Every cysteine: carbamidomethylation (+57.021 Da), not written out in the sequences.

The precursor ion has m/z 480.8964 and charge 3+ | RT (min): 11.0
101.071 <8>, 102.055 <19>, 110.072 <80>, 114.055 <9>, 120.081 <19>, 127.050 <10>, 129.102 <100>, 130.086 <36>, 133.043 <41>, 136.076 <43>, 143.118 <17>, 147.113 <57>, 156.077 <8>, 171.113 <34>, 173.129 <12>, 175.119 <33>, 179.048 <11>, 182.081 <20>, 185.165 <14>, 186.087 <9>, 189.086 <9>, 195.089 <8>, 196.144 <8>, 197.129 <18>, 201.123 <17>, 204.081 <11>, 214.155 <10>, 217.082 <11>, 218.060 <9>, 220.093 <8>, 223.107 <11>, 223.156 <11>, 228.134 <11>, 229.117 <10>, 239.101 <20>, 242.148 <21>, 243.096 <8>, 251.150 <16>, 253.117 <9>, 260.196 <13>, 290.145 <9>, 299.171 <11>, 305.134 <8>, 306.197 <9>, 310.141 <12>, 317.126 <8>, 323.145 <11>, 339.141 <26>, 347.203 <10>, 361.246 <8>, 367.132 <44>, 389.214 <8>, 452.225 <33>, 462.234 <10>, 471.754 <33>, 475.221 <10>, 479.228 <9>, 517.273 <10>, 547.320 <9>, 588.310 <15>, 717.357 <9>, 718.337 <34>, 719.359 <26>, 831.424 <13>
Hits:
#1 CGVCHTDLHTIK (0.75)
Precursor neutral mass: 1439.667 Da
Fragment annotation:
101.071 <8> [n/a], 102.055 <19> [n/a], 110.072 <80> [imm H], 114.055 <9> [n/a], 120.081 <19> [n/a], 127.050 <10> [n/a], 129.102 <100> [y1-H2O+], 130.086 <36> [y1-NH3+], 133.043 <41> [a1+], 136.076 <43> [n/a], 143.118 <17> [n/a], 147.113 <57> [y1+], 156.077 <8> [n/a], 171.113 <34> [n/a], 173.129 <12> [n/a], 175.119 <33> [n/a], 179.048 <11> [n/a], 182.081 <20> [n/a], 185.165 <14> [n/a], 186.087 <9> [n/a], 189.086 <9> [n/a], 195.089 <8> [n/a], 196.144 <8> [n/a], 197.129 <18> [n/a], 201.123 <17> [n/a], 204.081 <11> [n/a], 214.155 <10> [n/a], 217.082 <11> [n/a], 218.060 <9> [b2+], 220.093 <8> [n/a], 223.107 <11> [n/a], 223.156 <11> [n/a], 228.134 <11> [n/a], 229.117 <10> [n/a], 239.101 <20> [n/a], 242.148 <21> [n/a], 243.096 <8> [n/a], 251.150 <16> [n/a], 253.117 <9> [n/a], 260.196 <13> [y2+], 290.145 <9> [n/a], 299.171 <11> [n/a], 305.134 <8> [n/a], 306.197 <9> [y5++], 310.141 <12> [n/a], 317.126 <8> [b3+], 323.145 <11> [n/a], 339.141 <26> [n/a], 347.203 <10> [n/a], 361.246 <8> [y3+], 367.132 <44> [n/a], 389.214 <8> [n/a], 452.225 <33> [n/a], 462.234 <10> [n/a], 471.754 <33> [n/a], 475.221 <10> [precursor-NH3+++], 479.228 <9> [n/a], 517.273 <10> [n/a], 547.320 <9> [n/a], 588.310 <15> [n/a], 717.357 <9> [n/a], 718.337 <34> [n/a], 719.359 <26> [n/a], 831.424 <13> [n/a]

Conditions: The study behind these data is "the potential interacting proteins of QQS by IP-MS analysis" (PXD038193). This one is from Arabidopsis thaliana. The study looks for proteins that interact with QQS in Arabidopsis anthers at flower stages 12-15. Anthers from plants overexpressing tagged QQS (35S:QQS-Flag or 35S:QQS-GFP) and from wild type were immunoprecipitated with anti-FLAG or anti-GFP and analysed by MS. Wild type serves as the background control for each tag. Recorded for this sample: material: anthers; time: flower stage 12-15; genotype: wild type; extract: anti-FLAG immunoprecipitation. Peptides were produced with trypsin as the protease. Instrument: LTQ, HCD.